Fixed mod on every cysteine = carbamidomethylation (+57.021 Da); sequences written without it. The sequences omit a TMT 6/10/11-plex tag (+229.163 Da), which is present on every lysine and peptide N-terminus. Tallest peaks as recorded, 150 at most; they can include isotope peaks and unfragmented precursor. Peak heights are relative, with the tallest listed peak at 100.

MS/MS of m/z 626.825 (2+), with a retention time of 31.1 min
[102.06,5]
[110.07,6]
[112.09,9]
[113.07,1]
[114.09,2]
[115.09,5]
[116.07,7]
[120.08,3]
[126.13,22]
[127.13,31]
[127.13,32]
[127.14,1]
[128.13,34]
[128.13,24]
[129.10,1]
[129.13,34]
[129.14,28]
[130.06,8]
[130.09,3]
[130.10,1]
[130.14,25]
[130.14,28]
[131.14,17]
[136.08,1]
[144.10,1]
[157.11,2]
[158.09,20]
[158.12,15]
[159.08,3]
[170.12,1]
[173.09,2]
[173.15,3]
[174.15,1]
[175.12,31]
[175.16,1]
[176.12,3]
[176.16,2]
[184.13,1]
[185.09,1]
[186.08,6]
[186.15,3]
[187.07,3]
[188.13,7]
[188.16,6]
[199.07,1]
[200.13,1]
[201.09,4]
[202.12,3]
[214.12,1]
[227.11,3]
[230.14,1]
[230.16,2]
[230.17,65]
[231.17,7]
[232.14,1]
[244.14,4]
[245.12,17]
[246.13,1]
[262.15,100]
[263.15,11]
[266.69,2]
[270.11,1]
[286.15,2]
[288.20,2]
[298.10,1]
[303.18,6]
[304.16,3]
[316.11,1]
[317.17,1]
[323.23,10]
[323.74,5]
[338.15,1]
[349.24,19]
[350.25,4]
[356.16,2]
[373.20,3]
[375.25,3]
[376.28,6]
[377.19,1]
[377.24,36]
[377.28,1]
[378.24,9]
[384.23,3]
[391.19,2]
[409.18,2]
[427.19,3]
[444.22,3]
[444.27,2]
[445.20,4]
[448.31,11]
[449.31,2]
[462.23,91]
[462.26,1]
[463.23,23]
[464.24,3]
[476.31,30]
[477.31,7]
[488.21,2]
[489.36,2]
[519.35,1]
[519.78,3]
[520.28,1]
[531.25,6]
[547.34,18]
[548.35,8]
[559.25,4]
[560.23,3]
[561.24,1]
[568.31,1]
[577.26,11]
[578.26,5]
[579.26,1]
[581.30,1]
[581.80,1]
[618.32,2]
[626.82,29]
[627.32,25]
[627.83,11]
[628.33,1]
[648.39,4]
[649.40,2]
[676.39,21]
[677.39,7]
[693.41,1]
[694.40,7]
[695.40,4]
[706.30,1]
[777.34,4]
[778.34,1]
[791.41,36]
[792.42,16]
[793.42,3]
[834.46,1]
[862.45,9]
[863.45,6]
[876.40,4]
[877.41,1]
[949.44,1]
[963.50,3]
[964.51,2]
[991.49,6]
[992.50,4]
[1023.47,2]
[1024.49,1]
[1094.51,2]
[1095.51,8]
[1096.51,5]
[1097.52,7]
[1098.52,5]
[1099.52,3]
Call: FVAEN[Deamidated]AESR
Est. probability: 99%
Chemical formula: C51[13C]4H86N13[15N]O19; Bond coverage: 8 of 8; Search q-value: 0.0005; Source protein: Obscurin (Obscn, A2AAJ9); Residues: 2704-2712; Protein's organism: Mus musculus; Order taken from the database: none
Explained peaks: y(1) (175.12) | y(2) (262.15) | y(3) (391.19) | y(4) (462.23) | y(5) (577.26) | y(6) (706.30) | y(7) (777.34) | y(8) (876.40) | b(1) (377.24) | b(2) (476.31) | b(3) (547.34) | b(4) (676.39) | b(5) (791.41) | b(6) (862.45) | b(7) (991.49) | y(1)-H2O (157.11) | y(1)-NH3 (158.09) | y(2)-H2O (244.14) | y(2)-NH3 (245.12) | y(4)-H2O (444.22) | y(4)-NH3 (445.20) | y(5)-H2O (559.25) | y(5)-NH3 (560.23) | a(1) (349.24) | a(2) (448.31) | a(3) (519.35) | a(4) (648.39) | a(6) (834.46) | a(7) (963.50) | precursor^2+ (626.82) | internal N[Deamidated]A-CO (159.08) | internal AE-CO (173.09) | internal N[Deamidated]A (187.07) | internal AE (201.09) | internal AEN[Deamidated]-H2O (298.10) | internal AEN[Deamidated] (316.11) | E immonium (102.06) | R-NH3 immonium (112.09) | F immonium (120.08) | tag ion (230.17) | reporter (126.13) | reporter (127.13) | reporter (127.13) | reporter (127.14) | reporter (128.13) | reporter (128.13) | reporter (129.13) | reporter (129.14) | reporter (130.14) | reporter (130.14) | reporter (131.14) | y(1) iso1 (176.12) | tag ion iso1 (231.17) | y(2)-NH3 iso1 (246.13) | y(2) iso1 (263.15) | a(1) iso1 (350.25) | b(1) iso1 (378.24) | a(2) iso1 (449.31) | y(4) iso1 (463.23) | y(4) iso2 (464.24) | b(2) iso1 (477.31) | b(3) iso1 (548.35) | y(5)-NH3 iso1 (561.24) | y(5) iso1 (578.26) | y(5) iso2 (579.26) | precursor^2+ iso1 (627.32) | precursor^2+ iso2 (627.83) | precursor^2+ iso3 (628.33) | a(4) iso1 (649.40) | b(4) iso1 (677.39) | y(7) iso1 (778.34) | b(5) iso1 (792.42) | b(5) iso2 (793.42) | b(6) iso1 (863.45) | y(8) iso1 (877.41) | a(7) iso1 (964.51) | b(7) iso1 (992.50)

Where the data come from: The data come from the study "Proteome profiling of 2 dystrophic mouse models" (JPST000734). Material from Mus musculus was analysed. Enzymatic digestion was performed using trypsin. Mass spectrometer: Q Exactive. Fragmentation method: HCD.